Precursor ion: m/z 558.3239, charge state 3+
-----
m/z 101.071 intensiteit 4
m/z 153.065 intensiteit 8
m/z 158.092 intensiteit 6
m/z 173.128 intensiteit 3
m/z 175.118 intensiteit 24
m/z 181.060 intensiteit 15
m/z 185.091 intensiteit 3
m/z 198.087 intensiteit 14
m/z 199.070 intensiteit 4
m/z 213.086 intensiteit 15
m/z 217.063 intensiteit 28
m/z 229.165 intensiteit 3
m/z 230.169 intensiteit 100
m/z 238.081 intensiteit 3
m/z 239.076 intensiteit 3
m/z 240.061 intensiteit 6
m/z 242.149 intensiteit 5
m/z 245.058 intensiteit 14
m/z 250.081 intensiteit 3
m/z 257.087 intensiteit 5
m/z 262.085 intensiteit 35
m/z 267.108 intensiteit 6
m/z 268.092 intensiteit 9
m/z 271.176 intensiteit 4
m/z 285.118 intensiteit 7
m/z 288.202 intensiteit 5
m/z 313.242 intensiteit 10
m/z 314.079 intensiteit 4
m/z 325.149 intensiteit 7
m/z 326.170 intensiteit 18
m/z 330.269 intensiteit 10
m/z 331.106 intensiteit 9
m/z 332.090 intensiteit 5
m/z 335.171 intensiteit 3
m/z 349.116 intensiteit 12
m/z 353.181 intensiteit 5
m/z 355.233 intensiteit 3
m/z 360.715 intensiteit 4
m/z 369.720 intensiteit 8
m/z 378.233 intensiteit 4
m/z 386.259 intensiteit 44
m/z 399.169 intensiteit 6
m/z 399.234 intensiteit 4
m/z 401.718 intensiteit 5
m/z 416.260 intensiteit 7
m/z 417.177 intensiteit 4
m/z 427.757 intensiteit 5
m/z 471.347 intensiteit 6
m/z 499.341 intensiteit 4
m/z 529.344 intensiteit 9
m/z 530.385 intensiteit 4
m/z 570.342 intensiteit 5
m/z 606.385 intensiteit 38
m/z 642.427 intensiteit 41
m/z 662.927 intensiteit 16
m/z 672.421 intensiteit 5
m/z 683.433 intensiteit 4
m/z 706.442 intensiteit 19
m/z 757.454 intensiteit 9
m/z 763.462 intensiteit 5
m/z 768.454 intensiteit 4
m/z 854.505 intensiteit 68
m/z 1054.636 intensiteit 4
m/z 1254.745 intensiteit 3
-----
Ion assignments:
175.12 y1 +R
288.20 y2 +L
416.26 y3 +Q
529.34 y4 +I
642.43 y5 +L
757.45 y6 +D
854.51 y7 +P
427.76 y7²⁺
606.39 y8²⁺ +K(tmt)
662.93 y9²⁺ +I
706.44 y10²⁺ +S
763.46 y11²⁺ +N
262.09 b2 +M(ox)N
349.12 b3 +S
158.09 y1-NH3
271.18 y2-NH3
399.23 y3-NH3
198.09 b2-CH4SO
245.06 b2-NH3
285.12 b3-CH4SO
331.11 b3-H2O
332.09 b3-NH3
401.72 b5-NH3²⁺
185.09 int PD-CO
213.09 int PD
242.15 int IQ
326.17 int PDL
355.23 int LIQ
471.35 int IK(tmt)
570.34 int K(tmt)PD
672.42 int NSIK(tmt)
101.07 imm. Q
230.17 cleaved tag
Candidates:
  M(ox)NSIK(tmt)PDLIQLR (99%)
Theoretical neutral mass: 1671.9545 Da
Precursor mass error: -2.7 ppm
Matched intensity: 70%
Backbone bonds with an ion: 11 of 11
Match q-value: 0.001
Residues the ladder does not order: none

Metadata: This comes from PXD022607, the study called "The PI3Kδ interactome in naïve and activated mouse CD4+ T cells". The sample derives from Mus musculus. Conditions of this sample: material: CD4+ T cell blasts; extract: streptavidin affinity purification; mixed: p110δ-AviTag vs control pull-down, unstimulated vs TCR-stimulated. Digested with trypsin. Setup: Q Exactive Plus, HCD.